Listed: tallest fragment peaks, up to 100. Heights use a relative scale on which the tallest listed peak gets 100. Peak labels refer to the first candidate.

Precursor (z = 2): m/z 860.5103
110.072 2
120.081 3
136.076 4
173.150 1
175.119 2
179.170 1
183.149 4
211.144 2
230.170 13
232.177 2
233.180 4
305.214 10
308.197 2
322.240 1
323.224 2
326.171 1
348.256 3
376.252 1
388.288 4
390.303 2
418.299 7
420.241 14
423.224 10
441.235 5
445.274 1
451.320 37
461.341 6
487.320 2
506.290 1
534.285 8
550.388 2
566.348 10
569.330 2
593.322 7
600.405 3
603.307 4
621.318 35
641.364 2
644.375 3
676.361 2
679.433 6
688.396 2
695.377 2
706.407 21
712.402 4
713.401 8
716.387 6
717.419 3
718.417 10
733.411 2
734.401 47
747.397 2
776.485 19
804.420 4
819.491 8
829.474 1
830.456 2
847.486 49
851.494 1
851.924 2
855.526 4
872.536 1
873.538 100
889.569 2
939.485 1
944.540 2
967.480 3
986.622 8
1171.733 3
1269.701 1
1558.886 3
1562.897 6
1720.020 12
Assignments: 451.320 is y1 | 566.348 is y2 | 679.433 is y3 | 776.485 is y4 | 873.538 is y5 | 986.622 is y6 | 420.241 is b1 | 534.285 is b2 | 621.318 is b3 | 734.401 is b4 | 847.486 is b5 | 944.540 is b6 | 1269.701 is b9 | 855.526 is y5-H2O | 603.307 is b3-H2O | 716.387 is b4-H2O | 829.474 is b5-H2O | 830.456 is b5-NH3 | 506.290 is a2 | 593.322 is a3 | 706.407 is a4 | 819.491 is a5 | 1720.020 is prec | 183.149 is int(LP-CO) | 211.144 is int(LP) | 308.197 is int(LPP) | 326.171 is int(PLD) | 423.224 is int(PPLD) | 305.214 is whole tag
Top hit: [TMTpro]-DNSILPPLDK[TMTpro]
Probability: 99%
Close rivals: none found
Modifications: a TMTpro tag on the N-terminus and a TMTpro tag on K10
Matched intensity: 76%
Bond coverage: 9 of 9
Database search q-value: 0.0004
Protein match: Tight junction protein 1 (TJP1, Q07157)
Stretches of unproven order: none

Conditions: Sample source (organism): Homo sapiens. Proteins were subjected to digestion with trypsin. Data acquired on Q Exactive HF-X. The software merged each recognised isotope cluster into one peak at charge 1.